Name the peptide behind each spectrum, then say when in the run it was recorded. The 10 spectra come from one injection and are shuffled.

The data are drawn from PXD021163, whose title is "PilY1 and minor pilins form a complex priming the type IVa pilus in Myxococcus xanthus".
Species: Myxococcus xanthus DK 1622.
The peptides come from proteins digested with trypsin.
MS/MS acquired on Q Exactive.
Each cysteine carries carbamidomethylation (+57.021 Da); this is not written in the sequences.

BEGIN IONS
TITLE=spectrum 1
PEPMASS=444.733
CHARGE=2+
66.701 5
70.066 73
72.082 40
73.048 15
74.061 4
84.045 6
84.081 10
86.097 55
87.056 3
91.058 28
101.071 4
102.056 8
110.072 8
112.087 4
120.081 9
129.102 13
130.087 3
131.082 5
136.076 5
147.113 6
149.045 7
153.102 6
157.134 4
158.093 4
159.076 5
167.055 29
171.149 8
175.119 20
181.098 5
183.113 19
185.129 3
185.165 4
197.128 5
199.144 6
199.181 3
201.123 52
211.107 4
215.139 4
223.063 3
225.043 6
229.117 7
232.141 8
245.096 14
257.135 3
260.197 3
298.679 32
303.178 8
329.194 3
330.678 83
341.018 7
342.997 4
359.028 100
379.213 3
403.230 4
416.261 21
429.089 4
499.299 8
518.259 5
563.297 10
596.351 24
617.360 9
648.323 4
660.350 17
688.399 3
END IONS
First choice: EVPM(ox)LAGR (prob. 0.99)
Interpreted peaks:
175.119: y1
232.141: y2
303.178: y3
416.261: y4
563.297: y5
660.350: y6
330.678: y6 2+
229.117: b2
158.093: y1-NH3
499.299: y5-CH4SO
596.351: y6-CH4SO
298.679: y6-CH4SO 2+
211.107: b2-H2O
102.056: a1
201.123: a2
157.134: internal LA-CO
185.129: internal LA
197.128: internal VP
245.096: internal PM(ox)
70.066: P immonium
72.082: V immonium
84.045: E-H2O immonium
86.097: L/I immonium
112.087: R-NH3 immonium
RT: 26.2 min

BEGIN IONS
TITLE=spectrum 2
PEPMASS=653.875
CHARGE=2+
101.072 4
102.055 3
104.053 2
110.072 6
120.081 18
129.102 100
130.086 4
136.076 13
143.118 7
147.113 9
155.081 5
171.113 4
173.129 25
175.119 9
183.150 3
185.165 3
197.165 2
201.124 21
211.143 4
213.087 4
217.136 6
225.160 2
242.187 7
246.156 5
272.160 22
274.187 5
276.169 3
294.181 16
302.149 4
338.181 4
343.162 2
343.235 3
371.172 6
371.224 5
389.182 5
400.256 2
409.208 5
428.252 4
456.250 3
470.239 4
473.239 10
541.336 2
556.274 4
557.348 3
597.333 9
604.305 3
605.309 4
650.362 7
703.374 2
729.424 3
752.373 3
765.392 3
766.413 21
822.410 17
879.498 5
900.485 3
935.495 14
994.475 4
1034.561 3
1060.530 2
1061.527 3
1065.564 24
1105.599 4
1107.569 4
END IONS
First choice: LKGELPLFDFK (prob. 0.99)
Interpreted peaks:
147.113: y1
294.181: y2
409.208: y3
556.274: y4
766.413: y6
879.498: y7
1065.564: y9
597.333: y10 2+
242.187: b2
428.252: b4
541.336: b5
129.102: y1-H2O
130.086: y1-NH3
276.169: y2-H2O
225.160: b2-NH3
400.256: a4
473.239: internal PLFD
102.055: E immonium
120.081: F immonium
RT: 77.0 min

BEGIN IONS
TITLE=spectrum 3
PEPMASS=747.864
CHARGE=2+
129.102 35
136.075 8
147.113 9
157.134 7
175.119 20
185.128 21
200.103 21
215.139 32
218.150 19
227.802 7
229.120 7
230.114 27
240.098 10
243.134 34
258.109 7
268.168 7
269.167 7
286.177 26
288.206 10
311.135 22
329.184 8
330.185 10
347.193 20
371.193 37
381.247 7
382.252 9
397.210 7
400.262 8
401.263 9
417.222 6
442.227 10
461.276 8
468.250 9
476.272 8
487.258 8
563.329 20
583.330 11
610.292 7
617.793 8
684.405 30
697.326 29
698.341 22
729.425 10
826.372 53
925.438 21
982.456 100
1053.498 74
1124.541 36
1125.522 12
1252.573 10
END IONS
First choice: LEQAAGVESGNTYR (prob. 0.99)
Interpreted peaks:
175.119: y1
610.292: y5
697.326: y6
826.372: y7
925.438: y8
982.456: y9
1053.498: y10
1124.541: y11
243.134: b2
371.193: b3
442.227: b4
617.793: y12-H2O 2+
215.139: a2
200.103: internal QA
229.120: internal VE
230.114: internal EQ-CO
240.098: internal EQ-H2O
258.109: internal EQ
136.075: Y immonium
RT: 22.6 min

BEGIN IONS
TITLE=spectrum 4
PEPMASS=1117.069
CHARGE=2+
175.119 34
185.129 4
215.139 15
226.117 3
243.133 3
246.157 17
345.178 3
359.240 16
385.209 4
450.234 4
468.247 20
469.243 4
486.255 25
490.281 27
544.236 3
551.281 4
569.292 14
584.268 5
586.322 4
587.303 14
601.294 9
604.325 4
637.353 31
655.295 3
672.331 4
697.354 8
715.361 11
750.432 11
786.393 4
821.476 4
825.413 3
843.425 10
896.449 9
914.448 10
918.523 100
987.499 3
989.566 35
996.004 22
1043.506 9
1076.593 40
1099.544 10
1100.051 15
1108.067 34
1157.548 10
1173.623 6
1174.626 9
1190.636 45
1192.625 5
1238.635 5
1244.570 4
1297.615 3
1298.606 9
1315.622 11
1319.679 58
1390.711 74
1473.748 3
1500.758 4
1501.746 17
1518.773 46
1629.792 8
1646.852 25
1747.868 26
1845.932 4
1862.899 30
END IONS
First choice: EIKDTQQAENSAPALFMLAR (prob. 0.99)
Interpreted peaks:
175.119: y1
246.157: y2
359.240: y3
490.281: y4
637.353: y5
750.432: y6
821.476: y7
918.523: y8
989.566: y9
1076.593: y10
1190.636: y11
1319.679: y12
1390.711: y13
1518.773: y14
1646.852: y15
1747.868: y16
1862.899: y17
996.004: y18 2+
243.133: b2
486.255: b4
587.303: b5
715.361: b6
843.425: b7
914.448: b8
1043.506: b9
1157.548: b10
1244.570: b11
1315.622: b12
1173.623: y11-NH3
1500.758: y14-H2O
1501.746: y14-NH3
1629.792: y15-NH3
987.499: y18-NH3 2+
468.247: b4-H2O
569.292: b5-H2O
697.354: b6-H2O
825.413: b7-H2O
896.449: b8-H2O
1297.615: b12-H2O
215.139: a2
1108.067: precursor-H2O 2+
185.129: internal AL
345.178: internal KDT
RT: 74.7 min

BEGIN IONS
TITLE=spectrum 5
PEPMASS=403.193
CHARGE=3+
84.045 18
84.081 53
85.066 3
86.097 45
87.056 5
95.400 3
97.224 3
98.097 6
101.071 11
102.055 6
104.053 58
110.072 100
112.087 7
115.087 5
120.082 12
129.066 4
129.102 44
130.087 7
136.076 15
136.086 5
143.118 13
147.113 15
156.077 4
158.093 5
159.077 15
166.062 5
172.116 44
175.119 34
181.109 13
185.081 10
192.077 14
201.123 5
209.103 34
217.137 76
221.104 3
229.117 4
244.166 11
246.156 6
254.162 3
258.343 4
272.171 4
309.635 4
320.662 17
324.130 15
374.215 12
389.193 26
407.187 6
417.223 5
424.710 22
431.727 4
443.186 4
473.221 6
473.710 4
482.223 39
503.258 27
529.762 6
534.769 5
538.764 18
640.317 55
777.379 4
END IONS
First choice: MIDAHHEQAR (prob. 0.99)
Interpreted peaks:
175.119: y1
246.156: y2
374.215: y3
503.258: y4
640.317: y5
320.662: y5 2+
777.379: y6
389.193: y6 2+
424.710: y7 2+
482.223: y8 2+
538.764: y9 2+
158.093: y1-NH3
473.221: y8-H2O 2+
473.710: y8-NH3 2+
529.762: y9-H2O 2+
217.137: a2
181.109: internal AH-CO
201.123: internal ID-CO
209.103: internal AH
229.117: internal ID
324.130: internal DAH
84.045: E-H2O immonium
86.097: L/I immonium
101.071: Q immonium
102.055: E immonium
104.053: M immonium
110.072: H immonium
112.087: R-NH3 immonium
RT: 6.5 min

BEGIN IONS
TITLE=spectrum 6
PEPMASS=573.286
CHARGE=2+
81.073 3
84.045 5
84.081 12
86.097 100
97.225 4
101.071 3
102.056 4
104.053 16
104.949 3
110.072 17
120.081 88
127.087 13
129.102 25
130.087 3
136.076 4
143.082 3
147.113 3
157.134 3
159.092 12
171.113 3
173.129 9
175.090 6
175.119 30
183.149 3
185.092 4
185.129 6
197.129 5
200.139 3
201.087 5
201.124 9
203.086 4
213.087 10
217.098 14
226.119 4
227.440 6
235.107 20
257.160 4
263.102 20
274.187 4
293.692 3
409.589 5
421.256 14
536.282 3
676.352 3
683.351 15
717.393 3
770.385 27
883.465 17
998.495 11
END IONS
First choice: FDLSFDFVR (prob. 0.99)
Interpreted peaks:
175.119: y1
274.187: y2
421.256: y3
536.282: y4
683.351: y5
770.385: y6
883.465: y7
998.495: y8
263.102: b2
257.160: y2-NH3
235.107: a2
173.129: internal LS-CO
201.124: internal LS
86.097: L/I immonium
120.081: F immonium
RT: 90.7 min

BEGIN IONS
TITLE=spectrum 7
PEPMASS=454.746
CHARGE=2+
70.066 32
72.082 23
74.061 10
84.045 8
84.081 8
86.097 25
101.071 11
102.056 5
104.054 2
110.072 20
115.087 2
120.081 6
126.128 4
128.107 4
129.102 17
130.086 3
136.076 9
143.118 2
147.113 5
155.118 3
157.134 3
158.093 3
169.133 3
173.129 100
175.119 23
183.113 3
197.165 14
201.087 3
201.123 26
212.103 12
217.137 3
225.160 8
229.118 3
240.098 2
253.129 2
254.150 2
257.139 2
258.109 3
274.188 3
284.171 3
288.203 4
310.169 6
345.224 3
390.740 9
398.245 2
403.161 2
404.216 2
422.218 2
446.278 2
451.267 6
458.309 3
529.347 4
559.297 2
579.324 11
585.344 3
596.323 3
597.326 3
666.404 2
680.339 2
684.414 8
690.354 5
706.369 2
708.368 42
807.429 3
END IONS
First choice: TVEQYIR (prob. 0.99)
Interpreted peaks:
175.119: y1
288.203: y2
451.267: y3
579.324: y4
708.368: y5
807.429: y6
201.123: b2
158.093: y1-NH3
690.354: y5-H2O
183.113: b2-H2O
74.061: a1
173.129: a2
229.118: internal VE
240.098: internal EQ-H2O
258.109: internal EQ
72.082: V immonium
84.045: E-H2O immonium
86.097: L/I immonium
101.071: Q immonium
102.056: E immonium
136.076: Y immonium
RT: 27.7 min

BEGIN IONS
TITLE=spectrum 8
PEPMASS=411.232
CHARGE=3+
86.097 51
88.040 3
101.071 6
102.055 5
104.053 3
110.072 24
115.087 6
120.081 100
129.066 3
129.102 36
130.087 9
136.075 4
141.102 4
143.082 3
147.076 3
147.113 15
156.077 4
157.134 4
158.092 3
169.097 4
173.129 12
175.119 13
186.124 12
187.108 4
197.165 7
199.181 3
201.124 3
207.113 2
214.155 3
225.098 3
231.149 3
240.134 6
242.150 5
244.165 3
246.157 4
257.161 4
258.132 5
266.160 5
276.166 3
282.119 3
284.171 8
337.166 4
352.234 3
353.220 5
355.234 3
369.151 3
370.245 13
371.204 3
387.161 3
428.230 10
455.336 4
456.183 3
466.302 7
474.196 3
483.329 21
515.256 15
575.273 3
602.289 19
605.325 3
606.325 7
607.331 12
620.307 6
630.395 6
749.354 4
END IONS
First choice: KQILFSSGSHK (prob. 0.99)
Interpreted peaks:
147.113: y1
284.171: y2
371.204: y3
428.230: y4
515.256: y5
258.132: y5 2+
602.289: y6
749.354: y7
257.161: b2
370.245: b3
483.329: b4
630.395: b5
129.102: y1-H2O
130.087: y1-NH3
266.160: y2-H2O
240.134: b2-NH3
120.081: b2-H2O 2+
352.234: b3-H2O
353.220: b3-NH3
466.302: b4-NH3
455.336: a4
214.155: internal QI-CO
225.098: internal SH
242.150: internal QI
282.119: internal GSH
355.234: internal QIL
369.151: internal SGSH
86.097: L/I immonium
101.071: Q immonium
110.072: H immonium
RT: 14.5 min

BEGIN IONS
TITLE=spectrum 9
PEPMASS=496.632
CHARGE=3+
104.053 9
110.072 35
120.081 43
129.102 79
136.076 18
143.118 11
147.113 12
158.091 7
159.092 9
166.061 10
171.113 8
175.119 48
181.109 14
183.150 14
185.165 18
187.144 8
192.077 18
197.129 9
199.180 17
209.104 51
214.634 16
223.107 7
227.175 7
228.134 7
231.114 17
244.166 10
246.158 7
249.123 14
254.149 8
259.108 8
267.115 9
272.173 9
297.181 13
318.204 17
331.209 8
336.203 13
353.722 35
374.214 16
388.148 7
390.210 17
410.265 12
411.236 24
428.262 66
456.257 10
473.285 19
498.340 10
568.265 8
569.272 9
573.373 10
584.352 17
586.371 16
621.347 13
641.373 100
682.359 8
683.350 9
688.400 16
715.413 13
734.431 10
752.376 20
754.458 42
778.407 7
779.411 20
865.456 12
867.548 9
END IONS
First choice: AHGGKGILLGGVPGVR (prob. 0.99)
Interpreted peaks:
175.119: y1
331.209: y3
428.262: y4
214.634: y4 2+
584.352: y6
641.373: y7
754.458: y8
867.548: y9
209.104: b2
621.347: b7
734.431: b8
158.091: y1-NH3
411.236: y4-NH3
181.109: a2
228.134: internal LGG
254.149: internal GVP
110.072: H immonium
RT: 43.7 min

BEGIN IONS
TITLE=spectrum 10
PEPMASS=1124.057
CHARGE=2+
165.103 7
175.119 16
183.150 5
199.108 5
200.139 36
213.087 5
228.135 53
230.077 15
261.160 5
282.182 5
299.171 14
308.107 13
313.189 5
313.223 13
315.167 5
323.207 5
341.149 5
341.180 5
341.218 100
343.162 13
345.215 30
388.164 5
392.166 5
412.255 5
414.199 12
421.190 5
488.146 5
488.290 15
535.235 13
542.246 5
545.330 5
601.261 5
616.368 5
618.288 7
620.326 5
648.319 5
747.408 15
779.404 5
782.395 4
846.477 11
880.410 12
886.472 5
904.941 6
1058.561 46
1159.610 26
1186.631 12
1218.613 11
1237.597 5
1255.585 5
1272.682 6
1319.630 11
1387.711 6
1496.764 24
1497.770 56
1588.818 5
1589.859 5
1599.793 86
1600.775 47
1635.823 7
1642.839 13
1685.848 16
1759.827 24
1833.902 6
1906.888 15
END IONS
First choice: NLLFCPDDITPDVMASLPTK (prob. 0.99)
Interpreted peaks:
345.215: y3
545.330: y5
616.368: y6
747.408: y7
846.477: y8
1058.561: y10
1159.610: y11
1272.682: y12
1387.711: y13
1599.793: y15
1759.827: y16
880.410: y16 2+
1906.888: y17
228.135: b2
341.218: b3
488.290: b4
648.319: b5
323.207: b3-H2O
200.139: a2
313.223: a3
620.326: a5
199.108: internal TP
213.087: internal PD
261.160: internal LF
308.107: internal FC
421.190: internal LFC
488.146: internal CPDD
542.246: internal PDDIT
RT: 103.7 min